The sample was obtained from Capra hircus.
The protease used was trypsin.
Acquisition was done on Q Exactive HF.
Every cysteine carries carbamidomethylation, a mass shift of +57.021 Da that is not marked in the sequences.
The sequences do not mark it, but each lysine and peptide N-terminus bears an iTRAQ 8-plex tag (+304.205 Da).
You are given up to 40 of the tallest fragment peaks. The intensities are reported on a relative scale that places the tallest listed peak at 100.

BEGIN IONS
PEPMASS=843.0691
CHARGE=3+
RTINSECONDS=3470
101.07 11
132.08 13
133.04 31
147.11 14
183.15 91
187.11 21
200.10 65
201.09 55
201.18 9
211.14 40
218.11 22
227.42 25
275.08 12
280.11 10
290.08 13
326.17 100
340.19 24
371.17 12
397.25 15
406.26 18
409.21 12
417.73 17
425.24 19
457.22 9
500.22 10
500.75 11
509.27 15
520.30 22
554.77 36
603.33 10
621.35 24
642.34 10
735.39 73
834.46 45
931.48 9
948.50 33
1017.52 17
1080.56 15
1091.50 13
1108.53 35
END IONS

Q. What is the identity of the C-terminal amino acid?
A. A, that is, alanine.

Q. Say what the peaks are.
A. [(218.11, "y2 +QA"), (642.34, "y6"), (406.26, "b1 +T"), (520.30, "b2 +N"), (621.35, "b3 +T"), (735.39, "b4 +N"), (834.46, "b5 +V"), (948.50, "b6 +N"), (1108.53, "b7 +C"), (200.10, "y2-H2O"), (201.09, "y2-NH3"), (603.33, "b3-H2O"), (931.48, "b6-NH3"), (1091.50, "b7-NH3"), (326.17, "int(PLD)"), (340.19, "int(PIE)"), (371.17, "int(CPI)"), (425.24, "int(PLDV)"), (101.07, "immonium Q"), (133.04, "immonium C(cam)")]

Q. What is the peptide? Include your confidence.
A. TNTNVNCPIECFMPLDVQA [0.99]

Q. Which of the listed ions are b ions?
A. b1, b2, b3, b4, b5, b6 and b7.

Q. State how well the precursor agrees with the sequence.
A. The error is -0.2 ppm, given a calculated m/z of 843.0693.

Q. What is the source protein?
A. Fibronectin (FN1, A0A8C2PDG4), residues 2491 to 2509.

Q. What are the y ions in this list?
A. y2 and y6.